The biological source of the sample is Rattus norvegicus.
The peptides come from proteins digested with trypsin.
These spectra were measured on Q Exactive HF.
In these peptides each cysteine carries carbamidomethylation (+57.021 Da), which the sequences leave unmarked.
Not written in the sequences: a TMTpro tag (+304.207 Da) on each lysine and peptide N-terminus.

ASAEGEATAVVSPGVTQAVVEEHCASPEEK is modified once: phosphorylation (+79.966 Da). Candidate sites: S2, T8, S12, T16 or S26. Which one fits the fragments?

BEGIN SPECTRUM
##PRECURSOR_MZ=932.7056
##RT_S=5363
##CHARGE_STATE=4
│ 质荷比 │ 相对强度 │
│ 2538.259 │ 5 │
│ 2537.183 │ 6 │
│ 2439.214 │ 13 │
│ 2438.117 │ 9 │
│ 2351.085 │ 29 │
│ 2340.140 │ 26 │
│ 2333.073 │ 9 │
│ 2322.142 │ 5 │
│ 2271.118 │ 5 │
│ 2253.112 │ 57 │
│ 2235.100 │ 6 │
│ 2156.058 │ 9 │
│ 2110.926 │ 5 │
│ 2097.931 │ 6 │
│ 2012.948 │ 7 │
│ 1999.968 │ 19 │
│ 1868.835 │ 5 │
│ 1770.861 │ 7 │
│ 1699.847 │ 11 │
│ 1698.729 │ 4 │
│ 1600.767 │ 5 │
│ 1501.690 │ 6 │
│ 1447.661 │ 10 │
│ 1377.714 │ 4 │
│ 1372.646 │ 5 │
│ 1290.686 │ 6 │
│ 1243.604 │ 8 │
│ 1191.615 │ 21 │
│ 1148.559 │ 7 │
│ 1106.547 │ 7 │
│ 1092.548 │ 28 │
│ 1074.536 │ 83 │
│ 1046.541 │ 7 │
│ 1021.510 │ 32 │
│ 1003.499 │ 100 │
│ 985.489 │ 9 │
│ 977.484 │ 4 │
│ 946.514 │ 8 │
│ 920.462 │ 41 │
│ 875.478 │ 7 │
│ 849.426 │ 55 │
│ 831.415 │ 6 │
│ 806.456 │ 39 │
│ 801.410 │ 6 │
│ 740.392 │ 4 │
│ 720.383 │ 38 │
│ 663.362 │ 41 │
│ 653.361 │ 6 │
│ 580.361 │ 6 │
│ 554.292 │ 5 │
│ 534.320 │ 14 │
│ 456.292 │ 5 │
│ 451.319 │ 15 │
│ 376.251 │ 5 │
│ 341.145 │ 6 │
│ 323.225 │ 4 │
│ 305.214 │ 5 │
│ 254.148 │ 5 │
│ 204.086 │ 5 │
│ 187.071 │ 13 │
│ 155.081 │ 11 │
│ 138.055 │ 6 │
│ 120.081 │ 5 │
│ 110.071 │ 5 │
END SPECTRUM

Modified at S26: ASAEGEATAVVSPGVTQAVVEEHCAS(+79.97)PEEK. Ion(s) y11 at 1698.729 and y13 at 1868.835: match for S26, no match for T16. The modification must be on S26, not on S12, to fit y13 at 1868.835, y15 at 2097.931 and y18 at 2351.085. S26 accounts for b8 at 1021.510, b9 at 1092.548 and y18 at 2351.085, which T8 cannot do.

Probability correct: 0.99
Ions assigned: 110.071 is immonium H | 155.081 is internal-PG | 187.071 is internal-EG | 254.148 is internal-PGV | 305.214 is intact tag | 376.251 is b1 | 451.319 is y1 | 534.320 is b3 | 554.292 is internal-PGVTQA | 580.361 is y2 | 663.362 is b4 | 720.383 is b5 | 806.456 is y4 | 831.415 is b6-H2O | 849.426 is b6 | 875.478 is y5-H3PO4 | 920.462 is b7 | 946.514 is y6-H3PO4 | 1021.510 is b8 | 1074.536 is b9-H2O | 1092.548 is b9 | 1106.547 is y7-H3PO4 | 1191.615 is b10 | 1243.604 is y8-H3PO4 | 1290.686 is b11 | 1372.646 is y9-H3PO4 | 1377.714 is b12 | 1501.690 is y10-H3PO4 | 1600.767 is y11-H3PO4 | 1698.729 is y11 | 1770.861 is y13-H3PO4 | 1868.835 is y13 | 1999.968 is y15-H3PO4 | 2097.931 is y15 | 2156.058 is y17-H3PO4 | 2253.112 is y18-H3PO4 | 2333.073 is y18-H2O | 2340.140 is y19-H3PO4 | 2351.085 is y18 | 2438.117 is y19 | 2439.214 is y20-H3PO4 | 2537.183 is y20 | 2538.259 is y21-H3PO4